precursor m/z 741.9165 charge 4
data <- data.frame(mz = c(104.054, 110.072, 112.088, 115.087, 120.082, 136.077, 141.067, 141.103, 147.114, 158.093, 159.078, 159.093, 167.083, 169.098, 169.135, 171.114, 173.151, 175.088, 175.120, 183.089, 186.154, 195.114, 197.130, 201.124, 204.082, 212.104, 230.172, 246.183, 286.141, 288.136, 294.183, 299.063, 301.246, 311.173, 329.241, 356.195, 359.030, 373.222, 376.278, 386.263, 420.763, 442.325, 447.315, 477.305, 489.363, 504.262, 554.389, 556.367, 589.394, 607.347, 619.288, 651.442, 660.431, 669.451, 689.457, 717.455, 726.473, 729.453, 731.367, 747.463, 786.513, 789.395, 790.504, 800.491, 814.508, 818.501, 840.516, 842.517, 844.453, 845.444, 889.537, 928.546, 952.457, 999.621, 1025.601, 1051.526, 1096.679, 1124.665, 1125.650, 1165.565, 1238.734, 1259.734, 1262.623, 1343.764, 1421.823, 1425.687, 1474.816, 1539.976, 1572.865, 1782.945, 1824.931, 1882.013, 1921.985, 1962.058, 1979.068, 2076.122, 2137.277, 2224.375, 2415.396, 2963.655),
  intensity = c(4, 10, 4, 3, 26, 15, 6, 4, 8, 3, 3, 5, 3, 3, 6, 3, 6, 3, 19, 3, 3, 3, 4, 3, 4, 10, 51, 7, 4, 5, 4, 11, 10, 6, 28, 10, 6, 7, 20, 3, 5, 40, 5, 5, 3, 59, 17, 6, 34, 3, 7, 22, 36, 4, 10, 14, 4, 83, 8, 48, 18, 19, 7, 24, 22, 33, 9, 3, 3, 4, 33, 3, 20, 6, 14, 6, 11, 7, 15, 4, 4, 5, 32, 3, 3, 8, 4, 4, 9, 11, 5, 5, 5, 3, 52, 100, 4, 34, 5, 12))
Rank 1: (tmt)-VIFASAAPPVK(tmt)YPNVYGIDMPTR (prob. 0.99)
Modifications: a TMT 6/10/11-plex tag on the N-terminus and a TMT 6/10/11-plex tag on K11; Precursor mass error: +0.7 ppm; Explained intensity: 74%; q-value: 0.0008; Protein: Amidophosphoribosyltransferase (purF, Q0K8I2); Residues: 391-413; Measured neutral mass: 2963.637 Da; Order not shown by the fragments: G17-I18, P21-T22
Peak identities: imm(M) (104.054), imm(R-NH3) (112.088), imm(F) (120.082), imm(Y) (136.077), internal-AS-H2O (141.067), internal-AP-CO (141.103), y1-NH3 (158.093), internal-AS (159.078), internal-AP (169.098), internal-PV-CO (169.135), internal-GI (171.114), y1 (175.120), internal-PP (195.114), internal-PV (197.130), internal-PN (212.104), cleaved tag (230.172), internal-GID (286.141), internal-PPV (294.183), a1 (301.246), internal-PNV (311.173), b1 (329.241), y3-NH3 (356.195), y3 (373.222), b2 (442.325), y4 (504.262), internal-PVK(tmt) (554.389), b3 (589.394), y5 (619.288), internal-PPVK(tmt) (651.442), b4 (660.431), internal-PVK(tmt)Y (717.455), b5-H2O (729.453), b5 (747.463), y7 (789.395), a6 (790.504), b6-H2O (800.491), internal-PPVK(tmt)Y (814.508), b6 (818.501), b7 (889.537), internal-PVK(tmt)YPN (928.546), y8 (952.457), y9 (1051.526), y10 (1165.565), y11 (1262.623), y12 (1425.687), b11 (1539.976), y13 (1782.945), y14 (1882.013), y15-NH3 (1962.058), y15 (1979.068), y16 (2076.122)

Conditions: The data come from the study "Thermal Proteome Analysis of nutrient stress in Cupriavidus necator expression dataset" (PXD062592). Sample origin: Cupriavidus necator H16. Enzyme used for proteolysis: trypsin. Source instrument: Q Exactive. Fragment peaks have been charge-reduced to 1+ wherever their charge could be determined.